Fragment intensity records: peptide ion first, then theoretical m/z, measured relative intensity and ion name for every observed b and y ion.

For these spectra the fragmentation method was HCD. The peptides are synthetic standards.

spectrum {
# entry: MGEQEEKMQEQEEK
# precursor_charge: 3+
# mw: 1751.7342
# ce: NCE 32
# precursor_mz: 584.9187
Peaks
147.113 11 (y1)
189.069 19 (b2)
276.155 15 (y2)
318.112 9 (b3)
405.198 5 (y3)
446.170 2 (b4)
461.203 1 (y7²⁺)
482.199 1 (b8²⁺)
525.250 7 (y8²⁺)
533.257 8 (y4)
546.228 1 (b9²⁺)
575.213 2 (b5)
589.772 7 (y9²⁺)
610.750 1 (b10²⁺)
654.293 11 (y10²⁺)
662.299 14 (y5)
674.779 1 (b11²⁺)
704.256 2 (b6)
718.322 16 (y11²⁺)
739.300 2 (b12²⁺)
782.843 12 (y12²⁺)
790.358 14 (y6)
811.354 100 (y13²⁺)
832.351 4 (b7)
921.398 23 (y7)
963.391 1 (b8)
1049.493 10 (y8)
1091.450 1 (b9)
1178.536 7 (y9)
1220.492 1 (b10)
1307.578 5 (y10)
}

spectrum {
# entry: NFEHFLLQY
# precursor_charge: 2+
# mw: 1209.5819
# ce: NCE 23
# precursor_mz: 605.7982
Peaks
182.081 55 (y1)
262.119 7 (b2)
310.140 43 (y2)
391.161 1 (b3)
394.690 6 (b6²⁺)
423.224 13 (y3)
451.232 24 (b7²⁺)
515.261 68 (b8²⁺)
528.220 4 (b4)
536.308 1 (y4)
548.777 1 (y8²⁺)
675.289 11 (b5)
683.376 1 (y5)
788.373 69 (b6)
820.435 1 (y6)
901.457 100 (b7)
949.478 6 (y7)
1029.515 52 (b8)
1096.546 1 (y8)
}

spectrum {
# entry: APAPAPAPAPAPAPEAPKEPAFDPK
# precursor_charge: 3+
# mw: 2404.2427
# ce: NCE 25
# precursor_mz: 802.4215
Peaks
147.113 4 (y1)
169.097 26 (b2)
240.134 34 (b3)
244.166 100 (y2)
337.187 32 (b4)
359.193 2 (y3)
408.224 42 (b5)
505.277 13 (b6)
514.774 4 (y9²⁺)
550.293 5 (y10²⁺)
576.314 20 (b7)
663.340 19 (y12²⁺)
673.367 8 (b8)
674.351 11 (y6)
744.404 13 (b9)
747.385 18 (y14²⁺)
831.430 17 (y16²⁺)
841.457 3 (b10)
866.457 6 (b19²⁺)
866.949 6 (y17²⁺)
912.494 13 (b11)
915.475 41 (y18²⁺)
950.994 6 (y19²⁺)
999.520 47 (y20²⁺)
1028.541 11 (y9)
1035.039 6 (y21²⁺)
1080.584 13 (b13)
1081.549 46 (b23²⁺)
1083.565 21 (y22²⁺)
1119.084 3 (y23²⁺)
1306.679 3 (b15)
1325.674 5 (y12)
1377.716 3 (b16)
1493.763 3 (y14)
}

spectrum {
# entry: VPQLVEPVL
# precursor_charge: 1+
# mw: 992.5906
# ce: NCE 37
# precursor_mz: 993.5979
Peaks
132.102 1 (y1)
197.128 38 (b2)
231.170 9 (y2)
325.187 61 (b3)
328.223 13 (y3)
438.271 100 (b4)
457.266 1 (y4)
537.340 12 (b5)
666.382 6 (b6)
763.435 1 (b7)
}